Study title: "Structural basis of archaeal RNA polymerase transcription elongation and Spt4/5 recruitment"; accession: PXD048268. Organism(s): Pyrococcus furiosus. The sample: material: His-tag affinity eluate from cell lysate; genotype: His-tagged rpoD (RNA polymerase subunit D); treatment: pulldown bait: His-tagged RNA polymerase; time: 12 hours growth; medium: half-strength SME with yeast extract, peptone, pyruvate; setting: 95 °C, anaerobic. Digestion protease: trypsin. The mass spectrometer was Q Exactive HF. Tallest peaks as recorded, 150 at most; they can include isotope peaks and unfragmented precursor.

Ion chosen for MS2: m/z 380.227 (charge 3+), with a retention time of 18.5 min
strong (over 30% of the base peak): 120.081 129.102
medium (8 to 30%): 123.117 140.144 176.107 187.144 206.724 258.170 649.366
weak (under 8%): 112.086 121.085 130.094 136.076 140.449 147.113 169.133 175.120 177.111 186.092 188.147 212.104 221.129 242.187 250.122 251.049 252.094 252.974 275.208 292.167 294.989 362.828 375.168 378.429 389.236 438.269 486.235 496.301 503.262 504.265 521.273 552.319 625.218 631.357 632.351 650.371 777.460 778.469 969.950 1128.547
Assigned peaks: 147.113 y1 +K | 275.208 y2 +K | 438.269 y3 +Y | 552.319 y4 +N | 649.366 y5 +P | 777.460 y6 +K | 389.236 y6++ | 496.301 y8++ +TI | 129.102 y1-H2O | 221.129 a2 | 212.104 internal PN | 242.187 internal IK | 292.167 internal YK | 375.168 internal PNY | 503.262 internal KPNY | 120.081 F immonium | 136.076 Y immonium | 121.085 F immonium 13C | 504.265 internal KPNY 13C | 650.371 y5 13C | 778.469 y6 13C
Leading candidate: FTIKPNYKK
Certainty: confident, 99%
Formula: C55H87N13O13 | Explained intensity: 68% | Protein match: Uncharacterized HTH-type transcriptional regulator PF0250 (PF0250, Q8U445) | Species: Pyrococcus furiosus | Measured neutral mass: 1137.659 Da